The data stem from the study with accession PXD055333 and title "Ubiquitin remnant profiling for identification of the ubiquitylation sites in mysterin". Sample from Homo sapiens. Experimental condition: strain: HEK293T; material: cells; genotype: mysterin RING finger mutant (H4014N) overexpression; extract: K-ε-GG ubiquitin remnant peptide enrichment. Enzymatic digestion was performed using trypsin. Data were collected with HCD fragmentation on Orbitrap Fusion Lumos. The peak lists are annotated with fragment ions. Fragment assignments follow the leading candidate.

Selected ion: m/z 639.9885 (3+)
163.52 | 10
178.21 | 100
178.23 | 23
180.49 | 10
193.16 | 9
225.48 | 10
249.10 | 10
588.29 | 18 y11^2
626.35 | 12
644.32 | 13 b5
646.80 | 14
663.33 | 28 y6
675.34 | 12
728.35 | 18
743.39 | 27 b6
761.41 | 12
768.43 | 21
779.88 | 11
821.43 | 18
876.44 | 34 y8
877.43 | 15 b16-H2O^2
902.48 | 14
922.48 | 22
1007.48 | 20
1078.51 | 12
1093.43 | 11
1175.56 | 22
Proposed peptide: AGK(gg)LC(cam)VPAMNVNDSVTK
Assignment confidence: 90%
Modifications: a diglycine remnant of ubiquitin on K3 and carbamidomethylation on C5 | Mass error: -0.6 ppm | Share of listed intensity explained: 26% | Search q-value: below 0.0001 | Precursor neutral mass: 1916.944 Da